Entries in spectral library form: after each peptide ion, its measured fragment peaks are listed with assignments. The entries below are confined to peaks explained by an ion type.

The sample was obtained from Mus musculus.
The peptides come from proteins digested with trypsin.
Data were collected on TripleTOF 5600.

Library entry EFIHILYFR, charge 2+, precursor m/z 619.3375
110.07; 7954 = imm H
120.08; 7935 = imm F
136.08; 4189 = imm Y
175.12; 5449 = y1
249.12; 6675 = a2
277.12; 2532 = b2
305.16; 3796 = y2-NH3
364.24; 2947 = int IHI
424.74; 2947 = y6++
468.22; 2524 = y3-NH3
485.25; 4302 = y3
527.26; 5029 = b4
598.34; 9160 = y4
711.42; 10000 = y5
848.47; 8335 = y6
961.57; 3833 = y7
Estimated probability: 0.99

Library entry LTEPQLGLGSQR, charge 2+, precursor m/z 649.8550
187.15; 1989 = a2
197.13; 4458 = b2-H2O
215.14; 1567 = b2
226.12; 3965 = int PQ
286.15; 996 = y2-NH3
326.17; 2357 = b3-H2O
339.20; 1865 = int PQL
447.22; 2766 = y4
469.76; 1000 = y9-NH3++
478.27; 3713 = y9++
560.31; 1875 = y5
617.33; 10000 = y6
713.39; 1370 = y7-NH3
730.43; 5225 = y7
841.45; 1857 = y8-NH3
858.48; 3215 = y8
938.52; 877 = y9-NH3
955.54; 5820 = y9
1084.57; 2107 = y10
Estimated probability: 0.99

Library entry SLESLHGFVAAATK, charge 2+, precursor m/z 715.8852
110.07; 9933 = imm H
120.08; 7026 = imm F
129.10; 8706 = y1-H2O
130.09; 6232 = y1-NH3
201.13; 6861 = b2
230.15; 4979 = y2-H2O
248.16; 10000 = y2
330.17; 5021 = b3
512.27; 5608 = b5-H2O
583.29; 5634 = b12-H2O++
667.35; 8113 = b6
764.42; 8928 = y8
871.42; 8768 = b8
901.48; 9366 = y9
970.50; 6232 = b9
1041.54; 5178 = b10
Estimated probability: 0.99

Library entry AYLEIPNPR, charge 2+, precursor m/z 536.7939
136.08; 6123 = imm Y
207.11; 7227 = a2
211.14; 856 = int IP
215.14; 2791 = int LE-CO
235.10; 2228 = b2
243.13; 2228 = int LE
255.14; 3894 = y2-NH3
272.17; 2610 = y2
348.19; 1863 = b3
369.19; 2781 = y3-NH3
466.24; 1735 = y4-NH3
477.24; 799 = b4
483.27; 10000 = y4
596.35; 5928 = y5
707.38; 1351 = y6-H2O
725.39; 6299 = y6
838.47; 3904 = y7
Estimated probability: 0.99